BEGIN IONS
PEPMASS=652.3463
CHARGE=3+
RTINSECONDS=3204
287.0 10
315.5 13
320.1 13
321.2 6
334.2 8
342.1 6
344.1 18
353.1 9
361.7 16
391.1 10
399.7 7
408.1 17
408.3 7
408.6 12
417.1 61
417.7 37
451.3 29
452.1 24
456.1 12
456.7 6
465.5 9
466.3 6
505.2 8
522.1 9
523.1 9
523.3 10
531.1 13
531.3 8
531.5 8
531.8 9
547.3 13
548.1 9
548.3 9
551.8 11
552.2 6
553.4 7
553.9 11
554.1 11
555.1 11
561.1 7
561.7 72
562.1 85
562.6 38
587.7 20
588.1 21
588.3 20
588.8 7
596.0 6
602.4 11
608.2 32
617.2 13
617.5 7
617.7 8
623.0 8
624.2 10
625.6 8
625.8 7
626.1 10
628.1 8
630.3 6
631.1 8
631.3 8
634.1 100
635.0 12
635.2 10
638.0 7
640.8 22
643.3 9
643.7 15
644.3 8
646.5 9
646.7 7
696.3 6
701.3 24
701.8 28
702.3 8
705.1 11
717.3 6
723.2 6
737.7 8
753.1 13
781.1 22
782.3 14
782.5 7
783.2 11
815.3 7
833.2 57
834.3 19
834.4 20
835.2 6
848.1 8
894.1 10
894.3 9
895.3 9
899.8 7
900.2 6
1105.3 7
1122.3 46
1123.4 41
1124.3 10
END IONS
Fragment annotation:
y_9++ 562.1
b_4++ 417.1
b_4+ or b_11++ 833.2
y_9+ 1122.3
y_9+ isotope 1123.4
b_9++ 701.3
y_6+ 781.1
b_7++ 587.7
y_6+ isotope 782.3
b_1+ 547.3
b_6++ 531.1
y_4+ 554.1
b_3+ or y_12++ 705.1
y_7+ 894.1
y_3+ or y_6++ 391.1
b_5++ 465.5
b_3++ 353.1
b_2-NH3+ 631.1
y_10++ 625.6
b_4-H2O+ 815.3
Sequence: [TMTpro]-K[Glutaryl]TGQPMINLYTDR, good
PTMs: a TMTpro tag on the N-terminus and glutarylation on K1
Theoretical neutral mass: 1954.0155 Da
Intensity explained: 31%
Cleavages seen: 7 of 12
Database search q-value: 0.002
From protein: RNA-binding protein FUS (FUS, P35637)
Residues: 316-328
Neutral mass: 1954.017 Da
Stretches of unproven order: T2-G3, N8-L9, Y10-R13

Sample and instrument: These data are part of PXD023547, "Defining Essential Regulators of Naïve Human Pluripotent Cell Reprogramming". The specimen is from Homo sapiens. Proteins were subjected to digestion with trypsin. These are CID spectra acquired on Orbitrap Fusion Lumos. Fragment tolerance: 0.5 m/z.